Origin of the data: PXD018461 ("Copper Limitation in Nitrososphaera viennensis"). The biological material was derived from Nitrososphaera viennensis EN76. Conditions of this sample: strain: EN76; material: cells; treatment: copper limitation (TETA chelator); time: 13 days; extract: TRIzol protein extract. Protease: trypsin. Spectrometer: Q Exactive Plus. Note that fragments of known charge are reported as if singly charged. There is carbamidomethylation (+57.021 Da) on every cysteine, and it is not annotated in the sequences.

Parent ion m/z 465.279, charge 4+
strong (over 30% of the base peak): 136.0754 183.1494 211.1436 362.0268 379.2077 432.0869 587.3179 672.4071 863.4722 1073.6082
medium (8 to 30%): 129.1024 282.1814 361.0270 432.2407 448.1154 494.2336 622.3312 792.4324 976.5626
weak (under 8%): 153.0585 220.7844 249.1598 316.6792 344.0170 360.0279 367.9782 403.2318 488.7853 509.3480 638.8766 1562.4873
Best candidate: LKAPVYIPLAGLKDFGR
Match probability: 0.99
Matched intensity: 64%
Backbone bonds with an ion: 9 of 16
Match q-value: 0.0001
Protein's organism: Nitrososphaera viennensis
Measured neutral mass: 1857.087 Da
Stretches of unproven order: L1-V5, G11-L12, F15-R17
Ion assignments:
* 136.0754 = Y immonium
* 183.1494 = int. IP-CO
* 211.1436 = int. IP
* 282.1814 = int. PLA
* 379.2077 = y3
* 432.2407 = y8^2
* 488.7853 = y9^2
* 494.2336 = y4
* 509.3480 = b5
* 622.3312 = y5
* 672.4071 = b6
* 792.4324 = y7
* 863.4722 = y8
* 976.5626 = y9
* 1073.6082 = y10